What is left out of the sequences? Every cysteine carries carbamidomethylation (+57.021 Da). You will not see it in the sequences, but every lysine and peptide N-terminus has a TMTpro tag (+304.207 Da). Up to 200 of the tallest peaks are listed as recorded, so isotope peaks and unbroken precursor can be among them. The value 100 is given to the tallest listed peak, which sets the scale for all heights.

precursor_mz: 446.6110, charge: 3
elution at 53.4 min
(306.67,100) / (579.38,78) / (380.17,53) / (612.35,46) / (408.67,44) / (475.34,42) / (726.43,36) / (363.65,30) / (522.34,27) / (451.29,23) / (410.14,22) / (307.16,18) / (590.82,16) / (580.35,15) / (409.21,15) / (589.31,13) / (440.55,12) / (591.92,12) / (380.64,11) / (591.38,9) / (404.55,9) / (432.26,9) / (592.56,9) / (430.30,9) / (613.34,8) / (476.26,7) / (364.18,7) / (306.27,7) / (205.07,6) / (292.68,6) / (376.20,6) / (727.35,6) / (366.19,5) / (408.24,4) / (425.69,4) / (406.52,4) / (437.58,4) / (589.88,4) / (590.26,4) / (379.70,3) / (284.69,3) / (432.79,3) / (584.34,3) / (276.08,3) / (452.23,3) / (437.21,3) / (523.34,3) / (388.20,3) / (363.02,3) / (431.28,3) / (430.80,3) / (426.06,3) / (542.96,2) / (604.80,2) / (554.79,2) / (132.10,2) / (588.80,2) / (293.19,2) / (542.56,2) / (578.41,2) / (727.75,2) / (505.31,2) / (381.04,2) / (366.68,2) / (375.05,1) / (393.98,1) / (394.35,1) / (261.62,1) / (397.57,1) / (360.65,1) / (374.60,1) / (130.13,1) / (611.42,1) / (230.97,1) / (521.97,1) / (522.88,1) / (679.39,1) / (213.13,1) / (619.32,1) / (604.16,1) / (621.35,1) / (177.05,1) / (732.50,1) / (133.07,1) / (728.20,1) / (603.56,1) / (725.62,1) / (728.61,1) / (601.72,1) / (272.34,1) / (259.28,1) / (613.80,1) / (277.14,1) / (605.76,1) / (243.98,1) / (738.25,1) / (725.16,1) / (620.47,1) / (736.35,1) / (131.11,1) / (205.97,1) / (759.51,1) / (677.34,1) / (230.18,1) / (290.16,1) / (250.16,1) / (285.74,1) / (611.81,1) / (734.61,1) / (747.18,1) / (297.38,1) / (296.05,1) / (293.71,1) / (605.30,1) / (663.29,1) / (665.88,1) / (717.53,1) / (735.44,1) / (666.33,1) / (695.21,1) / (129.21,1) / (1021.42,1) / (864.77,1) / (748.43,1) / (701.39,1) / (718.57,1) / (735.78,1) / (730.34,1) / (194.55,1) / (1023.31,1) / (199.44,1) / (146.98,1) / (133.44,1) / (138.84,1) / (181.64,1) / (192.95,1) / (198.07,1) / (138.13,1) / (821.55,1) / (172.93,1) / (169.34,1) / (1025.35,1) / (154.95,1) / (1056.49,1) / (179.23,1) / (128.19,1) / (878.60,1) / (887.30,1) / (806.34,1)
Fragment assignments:
451.29,y1+
522.34,y2+
579.38,y3+
726.43,y4+
363.65,y4++
432.26,y5++
376.20,b1+
475.34,b2+
612.35,b3+
306.67,b3++
380.17,b4++
408.67,b5++
584.34,a3+
440.55,p-H2O+++
452.23,y1+ M+1
476.26,b2+ M+1
580.35,y3+ M+1
613.34,b3+ M+1
727.35,y4+ M+1
Best match: AVHFGAK, probability 0.99
Modified residues: only the fixed ones | Intensity explained: 64% | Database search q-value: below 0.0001 | Neutral mass: 1336.811 Da | Stretches of unproven order: none

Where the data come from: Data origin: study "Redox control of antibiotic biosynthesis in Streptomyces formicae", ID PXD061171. The sample is from Streptomyces formicae. Conditions of this sample: material: whole-cell biomass; medium: SFM agar; time: 5 days growth. Digestion: trypsin. Measured on Orbitrap Eclipse (CID). Fragment m/z values are accurate only to about 0.5.